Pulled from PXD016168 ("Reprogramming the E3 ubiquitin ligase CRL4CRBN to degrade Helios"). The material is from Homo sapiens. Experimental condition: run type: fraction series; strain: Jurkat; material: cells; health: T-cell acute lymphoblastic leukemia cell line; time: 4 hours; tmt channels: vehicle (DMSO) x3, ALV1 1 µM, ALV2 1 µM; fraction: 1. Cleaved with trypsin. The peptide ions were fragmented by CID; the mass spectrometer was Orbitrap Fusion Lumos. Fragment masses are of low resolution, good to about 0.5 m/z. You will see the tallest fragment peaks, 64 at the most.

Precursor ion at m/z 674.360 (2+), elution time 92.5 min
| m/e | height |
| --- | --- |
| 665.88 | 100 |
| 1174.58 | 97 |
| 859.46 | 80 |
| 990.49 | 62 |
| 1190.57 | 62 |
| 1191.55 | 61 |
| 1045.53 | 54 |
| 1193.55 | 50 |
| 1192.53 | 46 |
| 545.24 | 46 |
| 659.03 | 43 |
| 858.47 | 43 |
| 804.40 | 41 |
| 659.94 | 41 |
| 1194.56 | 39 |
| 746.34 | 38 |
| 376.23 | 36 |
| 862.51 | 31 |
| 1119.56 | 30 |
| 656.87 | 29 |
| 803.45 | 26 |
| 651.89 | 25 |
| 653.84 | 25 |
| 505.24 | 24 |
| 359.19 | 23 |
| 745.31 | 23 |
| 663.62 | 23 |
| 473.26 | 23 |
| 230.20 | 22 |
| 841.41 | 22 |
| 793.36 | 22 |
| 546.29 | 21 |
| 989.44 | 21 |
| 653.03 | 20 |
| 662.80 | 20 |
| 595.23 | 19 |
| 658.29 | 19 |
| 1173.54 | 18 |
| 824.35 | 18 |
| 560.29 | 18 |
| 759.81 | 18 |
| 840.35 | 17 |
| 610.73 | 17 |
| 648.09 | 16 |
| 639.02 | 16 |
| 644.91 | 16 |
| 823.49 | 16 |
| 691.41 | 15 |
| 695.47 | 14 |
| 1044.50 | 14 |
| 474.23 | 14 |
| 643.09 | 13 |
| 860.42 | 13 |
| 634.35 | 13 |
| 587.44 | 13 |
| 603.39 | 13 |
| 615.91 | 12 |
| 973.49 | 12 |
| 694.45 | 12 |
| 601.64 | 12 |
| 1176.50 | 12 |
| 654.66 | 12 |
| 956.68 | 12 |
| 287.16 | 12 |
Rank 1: [TMT6plex]-EGELSLWER 99%
PTMs: a TMT 6/10/11-plex tag on the N-terminus
Formula: C57[13C]4H95N14[15N]O19
Intensity explained: 18%
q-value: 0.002
From protein: Dehydrodolichyl diphosphate synthase complex subunit DHDDS (DHDDS, Q86SQ9)
Location: 6-14
Protein's organism: Homo sapiens
Observed mass: 1346.705 Da
Order taken from the database: G2-E3
Interpreted peaks: 603.39: y4 | 803.45: y6 +LS | 989.44: y8 +GE | 359.19: b1 +[TMT6plex]-E | 545.24: b3 +GE | 658.29: b4 +L | 745.31: b5 +S | 858.47: b6 +L | 1044.50: b7 +W | 1173.54: b8 +E | 287.16: y2-17 | 473.26: y3-17 | 840.35: b6-18 | 546.29: b3 iso1